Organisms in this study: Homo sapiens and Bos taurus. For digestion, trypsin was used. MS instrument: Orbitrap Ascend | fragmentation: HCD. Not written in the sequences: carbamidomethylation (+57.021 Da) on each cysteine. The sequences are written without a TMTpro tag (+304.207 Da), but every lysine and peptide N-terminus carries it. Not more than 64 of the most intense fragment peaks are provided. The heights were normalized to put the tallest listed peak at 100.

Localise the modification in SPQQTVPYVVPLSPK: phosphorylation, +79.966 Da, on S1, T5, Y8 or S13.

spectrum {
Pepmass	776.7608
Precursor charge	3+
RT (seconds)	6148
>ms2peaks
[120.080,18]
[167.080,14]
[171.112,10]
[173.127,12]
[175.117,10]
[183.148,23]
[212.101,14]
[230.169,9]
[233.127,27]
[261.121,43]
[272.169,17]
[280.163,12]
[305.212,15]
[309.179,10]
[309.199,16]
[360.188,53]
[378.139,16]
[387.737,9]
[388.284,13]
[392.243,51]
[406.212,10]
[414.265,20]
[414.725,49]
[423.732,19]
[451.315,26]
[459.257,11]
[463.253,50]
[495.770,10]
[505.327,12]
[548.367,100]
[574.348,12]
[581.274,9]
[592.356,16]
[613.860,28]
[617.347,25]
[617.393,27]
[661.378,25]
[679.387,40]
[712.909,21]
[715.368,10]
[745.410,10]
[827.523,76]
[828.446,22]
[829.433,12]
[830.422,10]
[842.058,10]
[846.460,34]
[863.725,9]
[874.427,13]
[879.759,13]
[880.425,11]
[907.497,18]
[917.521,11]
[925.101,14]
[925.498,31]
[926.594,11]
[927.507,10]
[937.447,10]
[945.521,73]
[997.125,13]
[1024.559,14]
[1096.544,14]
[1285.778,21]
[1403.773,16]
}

The observation of y(4)++ at 414.725, y(5)++ at 463.253 and y(5)+ at 925.498 is consistent with S13 and inconsistent with Y8. What is seen for y(4)++ at 414.725, y(5)++ at 463.253 and b(6)+ at 945.521 fits S13 and does not fit T5. S13, not S1, is consistent with b(1)+ at 392.243, y(5)++ at 463.253 and b(6)+ at 945.521. Result: site S13, SPQQTVPYVVPLS[+79.9663]PK.

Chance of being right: 99%
Peak annotations: {"int. PY-CO": 233.127, "int. PY": 261.121, "intact tag": 305.212, "y(3)-H3PO4++": 309.199, "int. VPY": 360.188, "int. PLS[+79.9663]": 378.139, "b(1)+": 392.243, "y(4)-NH3++": 406.212, "y(5)-H3PO4++": 414.265, "y(4)++": 414.725, "y(1)+": 451.315, "int. VPYV": 459.257, "y(5)++": 463.253, "y(2)+": 548.367, "b(3)+": 617.347, "y(3)-H3PO4+": 617.393, "y(3)+": 715.368, "b(4)+": 745.410, "y(5)-H3PO4+": 827.523, "y(4)+": 828.446, "b(5)-NH3+": 829.433, "b(5)+": 846.460, "y(5)-H2O+": 907.497, "y(5)+": 925.498, "y(6)-H3PO4+": 926.594, "b(6)-H2O+": 927.507, "b(6)+": 945.521, "y(6)+": 1024.559, "y(9)-H3PO4+": 1285.778, "b(10)+": 1403.773}